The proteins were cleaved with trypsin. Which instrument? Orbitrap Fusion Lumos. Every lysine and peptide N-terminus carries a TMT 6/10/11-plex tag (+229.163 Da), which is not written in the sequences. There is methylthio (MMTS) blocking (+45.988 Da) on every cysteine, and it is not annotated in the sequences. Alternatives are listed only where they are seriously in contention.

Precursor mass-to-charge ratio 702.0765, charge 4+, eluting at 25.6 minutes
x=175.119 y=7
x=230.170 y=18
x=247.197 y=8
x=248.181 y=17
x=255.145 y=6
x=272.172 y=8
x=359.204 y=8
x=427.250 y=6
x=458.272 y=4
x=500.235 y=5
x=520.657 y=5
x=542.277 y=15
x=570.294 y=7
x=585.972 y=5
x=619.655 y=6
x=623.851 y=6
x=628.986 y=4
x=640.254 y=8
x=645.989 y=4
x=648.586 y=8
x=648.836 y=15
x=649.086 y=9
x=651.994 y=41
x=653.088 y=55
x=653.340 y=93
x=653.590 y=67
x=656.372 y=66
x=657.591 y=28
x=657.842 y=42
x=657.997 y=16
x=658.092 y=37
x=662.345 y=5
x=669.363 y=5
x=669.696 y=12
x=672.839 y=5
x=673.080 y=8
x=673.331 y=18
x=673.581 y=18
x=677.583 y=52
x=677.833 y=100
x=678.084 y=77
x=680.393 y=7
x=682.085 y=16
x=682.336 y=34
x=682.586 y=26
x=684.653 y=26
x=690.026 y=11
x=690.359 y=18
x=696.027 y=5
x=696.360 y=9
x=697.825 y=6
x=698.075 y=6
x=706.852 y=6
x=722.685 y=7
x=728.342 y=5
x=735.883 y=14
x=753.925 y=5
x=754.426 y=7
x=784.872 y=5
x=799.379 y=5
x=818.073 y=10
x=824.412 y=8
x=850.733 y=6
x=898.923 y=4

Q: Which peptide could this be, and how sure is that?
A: {"AGS(+79.97)DGEANKAEERES(+79.97)PTVSPR": 0.99}

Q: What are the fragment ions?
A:
* 175.119 = y1
* 230.170 = intact tag
* 255.145 = y2-17
* 272.172 = y2
* 359.204 = y3
* 427.250 = b3-98
* 458.272 = y4
* 542.277 = b4-98
* 570.294 = y10-98^2+
* 640.254 = b4
* 656.372 = y6
* 677.583 = prec-98^4+
* 677.833 = prec-98^4+ 13C
* 678.084 = prec-98^4+ 13C2
* 697.825 = prec-17^4+
* 698.075 = prec-17^4+ 13C
* 722.685 = y17^3+
* 728.342 = b6-98
* 735.883 = b11-98^2+
* 784.872 = b11^2+
* 799.379 = b7-98

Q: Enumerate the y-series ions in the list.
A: y1, y2, y3, y4, y6 and y17.

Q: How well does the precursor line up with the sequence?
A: The calculated m/z comes out at 702.0769, for an error of -0.6 ppm.

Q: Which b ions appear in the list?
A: b4 and b11.